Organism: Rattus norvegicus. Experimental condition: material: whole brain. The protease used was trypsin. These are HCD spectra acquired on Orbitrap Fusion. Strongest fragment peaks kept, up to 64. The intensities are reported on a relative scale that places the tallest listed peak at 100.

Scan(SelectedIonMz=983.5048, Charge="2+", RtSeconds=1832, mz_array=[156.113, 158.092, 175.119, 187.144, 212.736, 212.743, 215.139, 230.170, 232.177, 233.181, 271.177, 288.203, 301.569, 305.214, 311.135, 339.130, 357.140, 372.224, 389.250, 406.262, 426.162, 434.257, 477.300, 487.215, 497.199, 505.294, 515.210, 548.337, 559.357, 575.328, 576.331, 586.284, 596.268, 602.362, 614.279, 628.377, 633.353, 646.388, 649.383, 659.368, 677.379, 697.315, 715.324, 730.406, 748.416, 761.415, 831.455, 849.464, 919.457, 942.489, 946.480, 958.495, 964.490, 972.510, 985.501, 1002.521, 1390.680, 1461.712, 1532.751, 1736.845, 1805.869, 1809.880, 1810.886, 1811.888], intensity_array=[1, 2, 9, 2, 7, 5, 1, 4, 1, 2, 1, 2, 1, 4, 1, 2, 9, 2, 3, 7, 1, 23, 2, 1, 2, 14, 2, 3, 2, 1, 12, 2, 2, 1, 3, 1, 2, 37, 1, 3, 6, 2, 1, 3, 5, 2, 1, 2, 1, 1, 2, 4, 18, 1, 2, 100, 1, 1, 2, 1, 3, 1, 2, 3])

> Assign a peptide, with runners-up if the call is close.
[TMTpro]-EAATATDPGSDSAVTLR
Assignment confidence: 0.99

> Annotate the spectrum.
175.119 y1 | 288.203 y2 | 389.250 y3 | 559.357 y5 | 646.388 y6 | 761.415 y7 | 1002.521 y10 | 1390.680 y14 | 1461.712 y15 | 1532.751 y16 | 434.257 b1 | 505.294 b2 | 576.331 b3 | 677.379 b4 | 748.416 b5 | 849.464 b6 | 964.490 b7 | 158.092 y1-NH3 | 271.177 y2-NH3 | 372.224 y3-NH3 | 628.377 y6-H2O | 985.501 y10-NH3 | 659.368 b4-H2O | 730.406 b5-H2O | 831.455 b6-H2O | 946.480 b7-H2O | 406.262 a1 | 477.300 a2 | 548.337 a3 | 649.383 a4 | 187.144 int. TL-CO | 215.139 int. TL | 357.140 int. DPGS | 515.210 int. PGSDSA | 305.214 whole tag

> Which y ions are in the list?
y1, y2, y3, y5, y6, y7, y10, y14, y15 and y16.

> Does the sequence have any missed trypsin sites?
There are none.

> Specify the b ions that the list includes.
b1, b2, b3, b4, b5, b6 and b7.